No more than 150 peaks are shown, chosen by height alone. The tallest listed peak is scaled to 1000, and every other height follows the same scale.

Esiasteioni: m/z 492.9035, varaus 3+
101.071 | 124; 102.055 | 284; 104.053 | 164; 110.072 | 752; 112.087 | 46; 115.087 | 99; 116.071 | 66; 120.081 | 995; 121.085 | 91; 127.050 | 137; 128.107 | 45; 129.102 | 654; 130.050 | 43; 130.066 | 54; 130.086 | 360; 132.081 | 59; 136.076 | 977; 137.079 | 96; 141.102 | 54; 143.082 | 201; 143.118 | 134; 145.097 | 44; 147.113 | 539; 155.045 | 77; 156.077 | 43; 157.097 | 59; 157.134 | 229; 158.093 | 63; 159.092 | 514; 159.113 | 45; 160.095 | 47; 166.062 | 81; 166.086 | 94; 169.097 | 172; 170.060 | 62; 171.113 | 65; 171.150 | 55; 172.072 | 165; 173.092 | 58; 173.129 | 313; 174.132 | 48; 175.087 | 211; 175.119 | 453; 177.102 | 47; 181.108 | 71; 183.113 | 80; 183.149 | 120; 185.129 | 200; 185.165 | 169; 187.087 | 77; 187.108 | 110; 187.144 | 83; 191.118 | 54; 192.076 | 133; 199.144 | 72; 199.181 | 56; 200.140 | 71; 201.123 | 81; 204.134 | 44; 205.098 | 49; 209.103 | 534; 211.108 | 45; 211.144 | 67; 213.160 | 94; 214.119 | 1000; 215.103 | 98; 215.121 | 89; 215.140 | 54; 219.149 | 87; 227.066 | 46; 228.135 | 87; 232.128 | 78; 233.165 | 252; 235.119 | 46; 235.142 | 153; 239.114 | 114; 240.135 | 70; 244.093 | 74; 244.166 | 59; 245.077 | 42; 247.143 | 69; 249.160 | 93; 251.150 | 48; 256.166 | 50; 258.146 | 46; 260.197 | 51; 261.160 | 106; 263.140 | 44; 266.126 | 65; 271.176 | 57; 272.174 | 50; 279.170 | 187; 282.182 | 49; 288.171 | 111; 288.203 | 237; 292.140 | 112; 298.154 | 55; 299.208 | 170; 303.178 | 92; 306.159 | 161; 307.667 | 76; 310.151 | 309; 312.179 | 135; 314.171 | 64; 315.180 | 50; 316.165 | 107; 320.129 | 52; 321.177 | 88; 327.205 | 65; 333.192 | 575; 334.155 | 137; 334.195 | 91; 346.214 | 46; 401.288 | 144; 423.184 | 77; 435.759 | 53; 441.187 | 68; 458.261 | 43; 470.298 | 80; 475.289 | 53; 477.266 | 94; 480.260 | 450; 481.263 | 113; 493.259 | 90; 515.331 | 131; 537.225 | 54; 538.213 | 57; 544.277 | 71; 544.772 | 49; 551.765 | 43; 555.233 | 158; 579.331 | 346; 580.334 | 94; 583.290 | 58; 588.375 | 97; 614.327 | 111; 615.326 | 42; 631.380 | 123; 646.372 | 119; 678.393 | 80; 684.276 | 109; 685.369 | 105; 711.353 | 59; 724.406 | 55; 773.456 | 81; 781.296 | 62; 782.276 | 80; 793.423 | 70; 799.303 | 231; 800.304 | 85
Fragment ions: 147.113 is y1 +K, 333.192 is y2 +W, 480.260 is y3 +F, 579.331 is y4 +V, 678.393 is y5 +V, 793.423 is y6 +D, 209.103 is b2 +AH, 310.151 is b3 +T, 441.187 is b4 +M, 555.233 is b5 +N, 684.276 is b6 +E, 799.303 is b7 +D, 129.102 is y1-H2O, 130.086 is y1-NH3, 315.180 is y2-H2O, 316.165 is y2-NH3, 292.140 is b3-H2O, 423.184 is b4-H2O, 537.225 is b5-H2O, 538.213 is b5-NH3, 781.296 is b7-H2O, 782.276 is b7-NH3, 181.108 is a2, 314.171 is DVV internal, 346.214 is VVF internal, 102.055 is imm E, 104.053 is imm M, 110.072 is imm H, 120.081 is imm F, 159.092 is imm W, 121.085 is imm F M+1, 160.095 is imm W M+1, 334.195 is y2 M+1, 481.263 is y3 M+1, 580.334 is y4 M+1, 800.304 is b7 M+1
Candidates, best first:
#1 AHTMNEDVVFWK - high, 99%
Modified residues: none | Formula: C67H97N17O19S

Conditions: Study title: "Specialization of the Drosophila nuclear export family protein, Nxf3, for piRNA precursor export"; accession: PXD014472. This one is from Drosophila melanogaster. Sample conditions: strain: w1118; material: ovary; genotype: wild type (control); time: 3-5 days old; treatment: Nxf3 immunoprecipitation; extract: anti-Nxf3 immunoprecipitate, on-bead trypsin digest. The sample was digested using trypsin. The spectra come from Q Exactive HF, and fragmentation was by HCD.